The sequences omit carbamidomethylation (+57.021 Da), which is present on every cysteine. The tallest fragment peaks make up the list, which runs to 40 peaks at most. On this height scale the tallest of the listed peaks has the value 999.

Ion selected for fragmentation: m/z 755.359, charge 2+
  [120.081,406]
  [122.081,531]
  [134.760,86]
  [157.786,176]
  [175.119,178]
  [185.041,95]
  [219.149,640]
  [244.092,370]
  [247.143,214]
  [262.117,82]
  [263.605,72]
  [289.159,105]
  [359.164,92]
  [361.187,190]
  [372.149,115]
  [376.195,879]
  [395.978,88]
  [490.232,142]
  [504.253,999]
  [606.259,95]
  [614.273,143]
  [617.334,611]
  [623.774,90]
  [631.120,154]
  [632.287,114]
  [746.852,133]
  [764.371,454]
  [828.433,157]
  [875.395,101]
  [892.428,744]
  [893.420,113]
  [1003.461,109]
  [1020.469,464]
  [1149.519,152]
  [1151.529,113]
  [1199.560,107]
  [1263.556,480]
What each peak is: y1 = 175.119 | y2 = 289.159 | y3 = 376.195 | y4 = 504.253 | y5 = 617.334 | y6 = 764.371 | y7 = 892.428 | y8 = 1020.469 | y9 = 1149.519 | y10 = 1263.556 | y10++ = 632.287 | b2 = 247.143 | b3 = 361.187 | b4 = 490.232 | y3-NH3 = 359.164 | y7-CH4SO = 828.433 | y7-NH3 = 875.395 | y8-NH3 = 1003.461 | y10-NH3++ = 623.774 | a2 = 219.149 | p-NH3++ = 746.852 | internal NE = 244.092 | internal FN = 262.117 | internal NEQ = 372.149 | immonium F = 120.081
Proposed peptide: VFNEQQM[+15.9949]IQSNR (very high)
Theoretical neutral mass: 1508.7042 Da; Bonds covered: 10 of 11; Taxon: Synechocystis sp.; Measured neutral mass: 1508.703 Da; Order not fixed by the main ion series: V1-F2

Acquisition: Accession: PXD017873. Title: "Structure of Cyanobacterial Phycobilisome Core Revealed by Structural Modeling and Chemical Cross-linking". The sample comes from Synechocystis sp. PCC 6803 substr. GT-S. Sample details: treatment: BS3 chemical cross-linking. The sample was digested using trypsin. Spectra were acquired on Q Exactive HF.